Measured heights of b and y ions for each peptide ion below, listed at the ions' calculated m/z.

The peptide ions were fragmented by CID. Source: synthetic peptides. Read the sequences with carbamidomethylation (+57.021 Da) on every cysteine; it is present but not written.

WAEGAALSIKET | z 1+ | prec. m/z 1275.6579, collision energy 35
377.203 : 2 y3
490.287 : 2 y4
515.225 : 2 b5
577.319 : 8 y5
586.262 : 5 b6
690.403 : 8 y6
699.346 : 16 b7
761.440 : 7 y7
786.378 : 10 b8
832.477 : 2 y8
889.499 : 15 y9
899.462 : 18 b9
1018.542 : 13 y10
1027.557 : 12 b10
1089.579 : 3 y11
1156.600 : 100 b11

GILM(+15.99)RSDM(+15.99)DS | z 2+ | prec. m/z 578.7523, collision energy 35
221.077 : 4 y2
284.197 : 6 b3
363.640 : 1 y6^2
368.112 : 5 y3
431.232 : 9 b4
437.157 : 4 y7^2
468.717 : 10 b8^2
483.139 : 9 y4
493.700 : 70 y8^2
526.231 : 100 b9^2
550.242 : 9 y9^2
570.171 : 46 y5
587.333 : 12 b5
674.365 : 9 b6
726.272 : 13 y6
789.392 : 10 b7
873.308 : 20 y7
936.428 : 16 b8
986.392 : 15 y8

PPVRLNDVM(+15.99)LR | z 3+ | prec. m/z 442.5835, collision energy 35
396.722 : 6 b7^2
435.238 : 2 y3
519.774 : 1 b9^2
534.307 : 6 y4
566.319 : 7 y9^2
614.845 : 100 y10^2

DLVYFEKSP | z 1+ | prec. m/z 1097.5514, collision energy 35
491.250 : 2 b4
607.309 : 1 y5
638.318 : 7 b5
767.361 : 20 b6
770.372 : 2 y6
895.456 : 8 b7
982.488 : 100 b8

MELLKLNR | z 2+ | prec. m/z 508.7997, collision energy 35
175.119 : 17 y1
261.090 : 50 b2
265.674 : 10 y4^2
289.162 : 17 y2
308.180 : 3 b5^2
322.216 : 10 y5^2
364.722 : 3 b6^2
374.174 : 60 b3
378.758 : 100 y6^2
402.246 : 90 y3
421.744 : 7 b7^2
443.279 : 33 y7^2
487.258 : 50 b4
530.341 : 87 y4
615.353 : 10 b5
643.425 : 73 y5
728.438 : 10 b6
756.509 : 63 y6
842.480 : 10 b7
885.552 : 13 y7

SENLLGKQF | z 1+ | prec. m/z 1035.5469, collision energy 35
294.145 : 1 y2
331.125 : 5 b3
422.240 : 7 y3
444.209 : 14 b4
479.261 : 21 y4
557.293 : 22 b5
592.345 : 10 y5
614.314 : 10 b6
705.429 : 6 y6
742.409 : 17 b7
819.472 : 19 y7
870.468 : 100 b8

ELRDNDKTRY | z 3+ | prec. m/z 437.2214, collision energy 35
182.081 : 2 y1
284.166 : 23 y4^2
338.182 : 4 y2
341.680 : 10 y5^2
372.170 : 1 b6^2
399.235 : 100 b3
439.230 : 2 y3
456.215 : 4 y7^2
486.741 : 2 b8^2
514.262 : 37 b4
534.265 : 12 y8^2
564.791 : 11 b9^2
567.325 : 11 y4
590.807 : 5 y9^2
628.305 : 3 b5
682.352 : 2 y5
743.332 : 12 b6

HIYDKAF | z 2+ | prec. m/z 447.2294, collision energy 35
166.086 : 22 y1
237.123 : 22 y2
251.150 : 69 b2
329.171 : 2 b5^2
365.218 : 75 y3
378.700 : 2 y6^2
414.214 : 7 b3
480.245 : 5 y4
529.241 : 16 b4
643.309 : 100 y5
657.336 : 33 b5
728.373 : 9 b6
756.393 : 25 y6

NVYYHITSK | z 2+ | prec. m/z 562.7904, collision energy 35
214.119 : 17 b2
234.145 : 3 y2
335.193 : 8 y3
339.156 : 1 b5^2
377.182 : 19 b3
448.277 : 10 y4
456.235 : 33 y7^2
489.738 : 5 b8^2
505.769 : 14 y8^2
540.245 : 66 b4
585.336 : 17 y5
677.304 : 6 b5
748.399 : 38 y6
790.388 : 7 b6
891.436 : 5 b7
911.462 : 100 y7
978.468 : 5 b8

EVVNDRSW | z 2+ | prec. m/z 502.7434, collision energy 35
205.097 : 46 y1
229.118 : 15 b2
282.132 : 19 y4^2
292.129 : 22 y2
328.187 : 8 b3
339.154 : 7 y5^2
357.182 : 5 b6^2
388.688 : 84 y6^2
400.698 : 14 b7^2
438.222 : 8 y7^2
442.230 : 7 b4
448.230 : 28 y3
557.257 : 4 b5
563.257 : 35 y4
677.300 : 100 y5
713.358 : 5 b6
776.369 : 45 y6
800.390 : 28 b7
875.437 : 7 y7

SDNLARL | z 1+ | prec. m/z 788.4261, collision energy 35
430.193 : 2 b4
472.324 : 2 y4
501.230 : 3 b5
586.367 : 100 y5
657.331 : 8 b6

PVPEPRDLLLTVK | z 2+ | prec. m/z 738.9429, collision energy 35
246.181 : 2 y2
347.229 : 3 y3
423.224 : 2 b4
452.748 : 1 b8^2
460.313 : 2 y4
509.290 : 10 b9^2
527.835 : 16 y9^2
565.832 : 2 b10^2
592.356 : 5 y10^2
616.356 : 6 b11^2
640.882 : 100 y11^2
665.890 : 2 b12^2
686.481 : 5 y6
690.417 : 4 y12^2
791.405 : 6 b7
904.489 : 1 b8
1017.573 : 9 b9
1054.662 : 9 y9
1130.657 : 8 b10
1231.704 : 4 b11
1280.757 : 15 y11
1330.773 : 6 b12

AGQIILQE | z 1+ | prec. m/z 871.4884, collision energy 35
257.124 : 2 b3
276.119 : 3 y2
370.208 : 13 b4
389.203 : 5 y3
483.293 : 58 b5
502.287 : 12 y4
596.377 : 100 b6
615.371 : 6 y5
724.435 : 98 b7
743.430 : 8 y6
800.451 : 4 y7

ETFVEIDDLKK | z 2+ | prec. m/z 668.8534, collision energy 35
231.098 : 2 b2
275.208 : 3 y2
378.166 : 8 b3
388.292 : 11 y3
477.234 : 5 b4
480.274 : 8 y8^2
503.319 : 20 y4
553.808 : 49 y9^2
604.332 : 17 y10^2
606.277 : 6 b5
618.346 : 34 y5
719.361 : 5 b6
731.430 : 52 y6
834.388 : 6 b7
860.472 : 100 y7
949.415 : 5 b8
959.541 : 35 y8
1062.499 : 5 b9
1106.609 : 15 y9
1190.594 : 3 b10